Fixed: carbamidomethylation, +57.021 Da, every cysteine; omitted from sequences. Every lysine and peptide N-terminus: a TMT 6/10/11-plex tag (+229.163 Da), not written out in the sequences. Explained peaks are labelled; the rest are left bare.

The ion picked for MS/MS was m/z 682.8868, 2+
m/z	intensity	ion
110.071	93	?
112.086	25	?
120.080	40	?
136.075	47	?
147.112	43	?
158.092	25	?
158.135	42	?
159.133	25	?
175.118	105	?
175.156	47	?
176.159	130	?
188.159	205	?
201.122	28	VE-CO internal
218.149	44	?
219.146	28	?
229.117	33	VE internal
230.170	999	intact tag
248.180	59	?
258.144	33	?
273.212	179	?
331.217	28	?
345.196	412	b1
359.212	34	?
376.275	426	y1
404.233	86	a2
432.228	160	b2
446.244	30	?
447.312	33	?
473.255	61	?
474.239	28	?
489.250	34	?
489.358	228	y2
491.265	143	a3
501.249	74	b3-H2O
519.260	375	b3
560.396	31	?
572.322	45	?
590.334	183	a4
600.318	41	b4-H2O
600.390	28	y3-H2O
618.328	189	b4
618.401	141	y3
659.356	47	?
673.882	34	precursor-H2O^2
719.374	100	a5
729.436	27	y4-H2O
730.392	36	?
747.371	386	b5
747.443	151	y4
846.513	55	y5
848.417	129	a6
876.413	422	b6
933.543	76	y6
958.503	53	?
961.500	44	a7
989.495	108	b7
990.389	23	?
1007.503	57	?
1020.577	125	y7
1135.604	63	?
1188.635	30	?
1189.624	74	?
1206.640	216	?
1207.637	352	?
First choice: DSSVEELK
Probability: 99%
Not ruled out: n/a
PTMs: only the fixed ones
Calculated mass: 1363.7601 Da
Error: -0.7 ppm
Backbone bonds with an ion: 7 of 7
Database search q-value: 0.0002
Protein: RNA polymerase II-associated protein 3 (RPAP3, Q9H6T3)
Position in protein: 653-660
Order not fixed by the main ion series: none

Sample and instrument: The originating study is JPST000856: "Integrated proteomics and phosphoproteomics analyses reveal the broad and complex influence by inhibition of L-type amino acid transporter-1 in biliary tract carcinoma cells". Organism(s): Homo sapiens. Experimental condition: strain: KKU-100; material: biliary tract cancer cells; extract: whole proteome. The sample was digested using trypsin. These spectra were measured on Q Exactive.